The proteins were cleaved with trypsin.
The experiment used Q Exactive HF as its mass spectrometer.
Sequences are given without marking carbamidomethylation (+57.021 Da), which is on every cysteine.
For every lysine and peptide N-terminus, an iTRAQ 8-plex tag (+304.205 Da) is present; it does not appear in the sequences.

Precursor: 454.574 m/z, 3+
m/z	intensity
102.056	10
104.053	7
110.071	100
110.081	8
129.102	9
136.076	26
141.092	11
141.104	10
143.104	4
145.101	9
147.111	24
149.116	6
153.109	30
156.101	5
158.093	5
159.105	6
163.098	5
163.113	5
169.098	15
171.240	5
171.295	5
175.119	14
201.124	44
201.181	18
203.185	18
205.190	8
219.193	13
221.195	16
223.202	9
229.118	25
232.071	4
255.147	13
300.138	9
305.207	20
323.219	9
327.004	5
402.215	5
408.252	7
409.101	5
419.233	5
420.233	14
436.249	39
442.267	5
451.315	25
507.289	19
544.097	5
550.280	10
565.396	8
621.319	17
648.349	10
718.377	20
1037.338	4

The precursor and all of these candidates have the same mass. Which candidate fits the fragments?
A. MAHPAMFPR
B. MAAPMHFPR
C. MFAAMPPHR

It's A: MAHPAMFPR.

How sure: confident, 99%
Labelled peaks:
- y1, 175.119
- y3, 419.233
- y4, 550.280
- y5, 621.319
- y6, 718.377
- b1, 436.249
- b2, 507.289
- y1-NH3, 158.093
- y2-NH3, 255.147
- y3-NH3, 402.215
- a1, 408.252
- internal PAM, 300.138
- Imm-M, 104.053
- Imm-H, 110.071